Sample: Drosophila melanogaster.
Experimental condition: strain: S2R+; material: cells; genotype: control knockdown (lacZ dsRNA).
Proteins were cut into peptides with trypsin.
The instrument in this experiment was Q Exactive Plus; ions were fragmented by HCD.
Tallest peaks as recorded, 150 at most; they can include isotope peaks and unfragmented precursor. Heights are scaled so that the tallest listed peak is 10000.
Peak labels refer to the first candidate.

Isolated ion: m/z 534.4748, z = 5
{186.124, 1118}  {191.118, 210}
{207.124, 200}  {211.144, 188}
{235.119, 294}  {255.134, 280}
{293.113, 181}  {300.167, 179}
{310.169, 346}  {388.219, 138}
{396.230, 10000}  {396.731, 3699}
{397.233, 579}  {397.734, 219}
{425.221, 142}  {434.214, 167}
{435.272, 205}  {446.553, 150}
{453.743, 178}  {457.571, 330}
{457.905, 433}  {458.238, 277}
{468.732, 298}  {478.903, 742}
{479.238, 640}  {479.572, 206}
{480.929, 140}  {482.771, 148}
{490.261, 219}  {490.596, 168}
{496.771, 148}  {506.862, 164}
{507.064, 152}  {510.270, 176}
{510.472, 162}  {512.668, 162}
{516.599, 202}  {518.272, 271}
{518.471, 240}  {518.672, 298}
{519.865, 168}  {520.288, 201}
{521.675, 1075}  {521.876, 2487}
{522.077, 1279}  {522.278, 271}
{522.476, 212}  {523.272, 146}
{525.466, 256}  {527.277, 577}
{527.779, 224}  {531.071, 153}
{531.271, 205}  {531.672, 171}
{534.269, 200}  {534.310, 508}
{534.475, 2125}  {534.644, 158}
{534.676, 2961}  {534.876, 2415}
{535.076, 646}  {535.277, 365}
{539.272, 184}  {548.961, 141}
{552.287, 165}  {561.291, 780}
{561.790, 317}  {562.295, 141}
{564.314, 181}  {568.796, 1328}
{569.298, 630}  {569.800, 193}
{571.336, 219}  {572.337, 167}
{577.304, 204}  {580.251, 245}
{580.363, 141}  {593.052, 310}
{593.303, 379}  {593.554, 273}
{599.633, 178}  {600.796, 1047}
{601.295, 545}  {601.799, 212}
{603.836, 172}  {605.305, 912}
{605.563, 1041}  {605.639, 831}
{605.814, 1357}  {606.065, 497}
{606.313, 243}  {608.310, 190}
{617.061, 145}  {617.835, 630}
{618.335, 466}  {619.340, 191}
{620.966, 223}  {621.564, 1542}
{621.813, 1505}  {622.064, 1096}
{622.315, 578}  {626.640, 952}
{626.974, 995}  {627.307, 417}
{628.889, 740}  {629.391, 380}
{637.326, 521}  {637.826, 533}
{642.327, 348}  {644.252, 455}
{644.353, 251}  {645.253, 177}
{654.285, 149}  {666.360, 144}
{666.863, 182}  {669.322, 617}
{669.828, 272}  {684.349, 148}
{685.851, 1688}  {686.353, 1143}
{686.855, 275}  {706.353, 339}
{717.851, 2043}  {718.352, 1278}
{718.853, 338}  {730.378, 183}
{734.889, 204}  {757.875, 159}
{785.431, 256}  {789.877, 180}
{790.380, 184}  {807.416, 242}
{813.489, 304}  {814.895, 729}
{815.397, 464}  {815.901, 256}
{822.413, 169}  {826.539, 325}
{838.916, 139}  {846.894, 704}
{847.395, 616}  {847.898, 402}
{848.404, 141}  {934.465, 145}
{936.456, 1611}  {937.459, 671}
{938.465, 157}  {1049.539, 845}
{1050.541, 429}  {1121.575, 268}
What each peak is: 435.272 [y3], 564.314 [y4], 396.230 [y6²⁺], 453.743 [y7²⁺], 527.277 [y8²⁺], 600.796 [y9²⁺], 669.322 [y10²⁺], 446.553 [y10³⁺], 717.851 [y11²⁺], 478.903 [y11³⁺], 516.599 [y12³⁺], 838.916 [y13²⁺], 186.124 [b2], 300.167 [b3], 310.169 [b5²⁺], 496.771 [b8²⁺], 1121.575 [b9], 561.291 [b9²⁺], 617.835 [b10²⁺], 666.360 [b11²⁺], 734.889 [b12²⁺], 490.261 [b12³⁺], 539.272 [b13³⁺], 626.640 [b15³⁺], 518.272 [y8-H2O²⁺], 568.796 [y9-CH4SO²⁺], 637.326 [y10-CH4SO²⁺], 685.851 [y11-CH4SO²⁺], 552.287 [b9-H2O²⁺], 521.675 [prec-CH4SO⁵⁺], 531.071 [prec-NH3⁵⁺], 534.475 [prec⁵⁺], 207.124 [int. PH-CO], 211.144 [int. PL], 235.119 [int. PH], 293.113 [int. YE], 434.214 [int. NYR], 531.271 [int. NYRP], 644.252 [int. PHM[+15.9949]FD], 396.731 [y6²⁺ iso1], 397.233 [y6²⁺ iso2], 397.734 [y6²⁺ iso3], 479.238 [y11³⁺ iso1], 479.572 [y11³⁺ iso2], 490.596 [b12³⁺ iso1], 521.876 [prec-CH4SO⁵⁺ iso1], 522.077 [prec-CH4SO⁵⁺ iso2], 522.278 [prec-CH4SO⁵⁺ iso3], 527.779 [y8²⁺ iso1], 534.676 [prec⁵⁺ iso1], 534.876 [prec⁵⁺ iso2], 535.076 [prec⁵⁺ iso3], 561.790 [b9²⁺ iso1], 562.295 [b9²⁺ iso2], 569.298 [y9-CH4SO²⁺ iso1], 569.800 [y9-CH4SO²⁺ iso2], 601.295 [y9²⁺ iso1], 601.799 [y9²⁺ iso2], 618.335 [b10²⁺ iso1], 626.974 [b15³⁺ iso1], 627.307 [b15³⁺ iso2], 637.826 [y10-CH4SO²⁺ iso1], 645.253 [int. PHM[+15.9949]FD iso1], 666.863 [b11²⁺ iso1], 669.828 [y10²⁺ iso1], 686.353 [y11-CH4SO²⁺ iso1], 686.855 [y11-CH4SO²⁺ iso2], 718.352 [y11²⁺ iso1], 718.853 [y11²⁺ iso2]
Peptide: GKNYRPLYEIPHM[+15.9949]FDAREFLR (prob. 0.99)
Mods: oxidation on M13; Formula: C122H182N34O32S; Calculated monoisotopic mass: 2667.3380 Da; Share of listed intensity explained: 64%; Backbone bonds with an ion: 13 of 20; Species: Drosophila melanogaster; Observed mass: 2667.338 Da; Order not shown by the fragments: G1-K2, Y4-R5, P6-Y8, A16-R17, F19-R21